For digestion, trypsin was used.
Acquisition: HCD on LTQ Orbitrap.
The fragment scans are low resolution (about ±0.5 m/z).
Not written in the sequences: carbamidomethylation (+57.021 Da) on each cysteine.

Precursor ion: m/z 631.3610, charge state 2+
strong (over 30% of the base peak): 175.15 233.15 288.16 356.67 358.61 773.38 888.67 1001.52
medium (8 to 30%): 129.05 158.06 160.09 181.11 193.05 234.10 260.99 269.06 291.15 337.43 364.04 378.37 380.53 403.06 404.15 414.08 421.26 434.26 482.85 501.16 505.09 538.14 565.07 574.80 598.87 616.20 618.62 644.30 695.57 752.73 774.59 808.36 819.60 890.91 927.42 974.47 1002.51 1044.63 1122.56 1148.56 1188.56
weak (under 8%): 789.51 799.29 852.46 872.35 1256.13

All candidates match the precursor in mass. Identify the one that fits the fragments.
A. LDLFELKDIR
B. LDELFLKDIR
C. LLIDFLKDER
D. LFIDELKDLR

D, namely LFIDELKDLR. b and y ions matched to peaks: 9 for A, 9 for B, 4 for C and 13 for D.

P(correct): 99%
Peak assignments:
* 158.06 = y1-17
* 175.15 = y1
* 233.15 = a2
* 260.99 = b2
* 288.16 = y2
* 403.06 = y3
* 501.16 = y8^2
* 574.80 = y9^2
* 644.30 = y5
* 773.38 = y6
* 888.67 = y7
* 974.47 = b8
* 1001.52 = y8
* 1002.51 = y8+i
* 1148.56 = y9